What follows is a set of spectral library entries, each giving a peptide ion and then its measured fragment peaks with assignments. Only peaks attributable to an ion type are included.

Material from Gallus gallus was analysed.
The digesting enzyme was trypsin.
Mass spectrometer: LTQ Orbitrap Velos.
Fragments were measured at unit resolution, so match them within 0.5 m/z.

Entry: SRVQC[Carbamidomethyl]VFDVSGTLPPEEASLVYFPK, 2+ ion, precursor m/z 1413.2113
554.46	9	y4
924.86	6	y8
992.59	82	b8
993.65	23	b8 13C
1091.86	15	b9
1178.87	10	b10
1209.45	9	b22-H2O²⁺
1236.03	8	b11
1336.90	15	b12
1337.71	6	b12 13C
1358.80	6	y12-H2O
1360.06	7	y12-NH3
1377.07	75	y12
1377.87	46	y12 13C
1422.05	28	a13
1431.96	17	b13-H2O
1449.88	100	b13
1450.92	47	b13 13C
1490.14	10	y13
1546.84	8	b14
1735.17	11	y16
1736.35	7	y16 13C
1773.18	10	b16
1816.32	6	y17-H2O
1834.11	32	y17
1835.18	32	y17 13C
1902.20	13	b17
1903.11	8	b17 13C
Reliability: 99%